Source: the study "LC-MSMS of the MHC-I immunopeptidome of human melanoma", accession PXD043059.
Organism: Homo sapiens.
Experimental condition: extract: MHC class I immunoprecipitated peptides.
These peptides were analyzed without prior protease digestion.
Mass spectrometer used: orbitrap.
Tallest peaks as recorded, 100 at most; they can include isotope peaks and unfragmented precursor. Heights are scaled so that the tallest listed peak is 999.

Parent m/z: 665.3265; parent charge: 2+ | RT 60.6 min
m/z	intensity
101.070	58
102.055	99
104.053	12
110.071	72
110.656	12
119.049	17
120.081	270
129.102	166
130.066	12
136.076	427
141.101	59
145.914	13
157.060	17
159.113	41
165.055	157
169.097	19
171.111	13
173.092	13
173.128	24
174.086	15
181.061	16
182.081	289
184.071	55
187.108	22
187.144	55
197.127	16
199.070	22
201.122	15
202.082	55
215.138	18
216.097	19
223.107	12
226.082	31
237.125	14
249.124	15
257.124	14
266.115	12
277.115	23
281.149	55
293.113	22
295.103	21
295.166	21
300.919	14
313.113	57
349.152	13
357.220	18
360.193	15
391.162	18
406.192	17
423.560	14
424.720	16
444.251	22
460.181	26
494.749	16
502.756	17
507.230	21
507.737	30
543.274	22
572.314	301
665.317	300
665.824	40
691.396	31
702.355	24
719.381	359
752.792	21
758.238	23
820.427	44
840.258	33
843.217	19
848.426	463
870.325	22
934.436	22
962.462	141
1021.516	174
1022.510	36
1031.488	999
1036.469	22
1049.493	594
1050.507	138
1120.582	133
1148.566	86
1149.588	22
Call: RLSSQFENSVY
ID confidence: secure, 99%
Modifications: none
Formula: C58H88N16O20
Cleavages seen: 8 of 10
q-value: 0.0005
Measured neutral mass: 1328.638 Da
Stretches of unproven order: R1-S3
Peak labels: 101.070 (Imm-Q); 102.055 (Imm-E); 120.081 (Imm-F); 136.076 (Imm-Y); 159.113 (int. SV-CO); 169.097 (int. SV-H2O); 173.128 (int. LS-CO); 174.086 (int. NS-CO); 182.081 (y(1)); 184.071 (int. NS-H2O); 187.108 (int. SV); 201.122 (int. LS); 202.082 (int. NS); 216.097 (int. SQ); 281.149 (y(2)); 357.220 (b(3)); 360.193 (b(6)²⁺); 391.162 (int. FEN); 424.720 (b(7)²⁺); 444.251 (b(4)); 572.314 (b(5)); 702.355 (b(6)-NH3); 719.381 (b(6)); 820.427 (a(7)); 848.426 (b(7)); 962.462 (b(8)); 1031.488 (b(9)-H2O); 1049.493 (b(9)); 1148.566 (b(10))